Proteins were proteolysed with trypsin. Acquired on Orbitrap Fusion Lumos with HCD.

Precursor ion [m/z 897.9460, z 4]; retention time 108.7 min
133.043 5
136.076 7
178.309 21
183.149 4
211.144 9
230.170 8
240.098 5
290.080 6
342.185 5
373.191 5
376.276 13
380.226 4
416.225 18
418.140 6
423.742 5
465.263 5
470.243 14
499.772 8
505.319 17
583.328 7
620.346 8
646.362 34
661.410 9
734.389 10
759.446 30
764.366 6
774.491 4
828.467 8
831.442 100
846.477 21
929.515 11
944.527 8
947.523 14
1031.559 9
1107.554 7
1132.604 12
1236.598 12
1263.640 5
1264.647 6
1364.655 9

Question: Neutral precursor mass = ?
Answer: Evaluating 4 × (m/z − 1.00728) gives 3587.755 Da.

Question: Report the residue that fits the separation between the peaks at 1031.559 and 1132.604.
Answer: Peak-to-peak difference 101.045; matches threonine (T), residue mass 101.048.

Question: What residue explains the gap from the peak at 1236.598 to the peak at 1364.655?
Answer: With a residue mass of 128.059, glutamine (Q) matches the gap of 128.057.

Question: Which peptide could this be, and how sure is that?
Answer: (tmt)-SITDISTC(cam)EQYSEPLMQLMTSLPNDEK(tmt)
Chance of being right: 0.99
Not ruled out: nothing close

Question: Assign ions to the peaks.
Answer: y1 (376.276); y2 (505.319); y3 (620.346); y4 (734.389); y5 (831.442); y5^2 (416.225); y6 (944.527); y7 (1031.559); y8 (1132.604); y9 (1263.640); b4 (646.362); b5 (759.446); b6 (846.477); b7 (947.523); b8 (1107.554); b9 (1236.598); b10 (1364.655); b6-H2O (828.467); b7-H2O (929.515); internal PL-CO (183.149); internal PL (211.144); internal C(cam)E (290.080); internal PLM (342.185); internal LMQ (373.191); internal C(cam)EQ (418.140); internal PLMQ (470.243); internal PLMQL (583.328); imm C(cam) (133.043); imm Y (136.076); cleaved tag (230.170); y9+i (1264.647)

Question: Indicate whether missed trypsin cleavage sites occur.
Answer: No, none.

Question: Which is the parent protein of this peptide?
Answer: Methylesterase 2 (MES2, O80476), residues 52 to 78 (not unique: other genes encoding it, 5).

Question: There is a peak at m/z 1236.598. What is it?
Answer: The ion b9 gives the peak at m/z 1236.598; it corresponds to the first 9 residues (SITDISTCE), charge 1+.